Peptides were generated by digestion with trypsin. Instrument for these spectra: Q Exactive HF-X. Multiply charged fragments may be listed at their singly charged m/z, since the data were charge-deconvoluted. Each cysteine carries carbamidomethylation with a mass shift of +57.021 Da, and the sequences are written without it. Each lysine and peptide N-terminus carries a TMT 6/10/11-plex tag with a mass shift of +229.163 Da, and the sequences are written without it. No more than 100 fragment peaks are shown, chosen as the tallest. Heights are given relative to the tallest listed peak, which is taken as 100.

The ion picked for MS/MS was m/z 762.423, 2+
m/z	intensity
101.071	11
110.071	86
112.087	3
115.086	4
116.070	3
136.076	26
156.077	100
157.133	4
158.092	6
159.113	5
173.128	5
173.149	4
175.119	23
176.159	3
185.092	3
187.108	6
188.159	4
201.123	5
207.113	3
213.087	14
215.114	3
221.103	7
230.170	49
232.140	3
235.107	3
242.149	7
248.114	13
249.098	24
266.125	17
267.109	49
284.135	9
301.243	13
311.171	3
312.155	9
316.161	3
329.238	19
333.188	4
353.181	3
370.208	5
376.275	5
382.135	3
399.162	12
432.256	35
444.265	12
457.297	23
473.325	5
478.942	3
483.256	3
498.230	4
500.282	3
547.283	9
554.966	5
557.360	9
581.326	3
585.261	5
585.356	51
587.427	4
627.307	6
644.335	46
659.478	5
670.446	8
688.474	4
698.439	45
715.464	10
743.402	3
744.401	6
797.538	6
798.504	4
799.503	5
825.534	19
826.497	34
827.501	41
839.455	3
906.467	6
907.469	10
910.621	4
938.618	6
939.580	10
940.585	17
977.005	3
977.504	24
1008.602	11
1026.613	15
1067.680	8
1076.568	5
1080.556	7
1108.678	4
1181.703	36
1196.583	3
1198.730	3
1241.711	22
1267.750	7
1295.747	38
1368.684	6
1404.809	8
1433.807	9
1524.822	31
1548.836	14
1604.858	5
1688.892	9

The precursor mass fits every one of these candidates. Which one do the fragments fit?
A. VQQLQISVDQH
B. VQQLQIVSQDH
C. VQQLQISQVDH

Pick A, VQQLQISVDQH.

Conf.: 99%
Fragment assignments: [(101.071, "imm Q"), (110.071, "imm H"), (156.077, "y1"), (230.170, "tag ion"), (266.125, "y2-H2O"), (267.109, "y2-NH3"), (284.135, "y2"), (301.243, "a1"), (329.238, "b1"), (370.208, "int(QQL)"), (382.135, "y3-NH3"), (399.162, "y3"), (457.297, "b2"), (498.230, "y4"), (557.360, "a3"), (585.261, "y5"), (585.356, "b3"), (670.446, "a4"), (698.439, "b4"), (798.504, "a5"), (826.497, "b5"), (939.580, "b6"), (1008.602, "b7-H2O"), (1026.613, "b7")]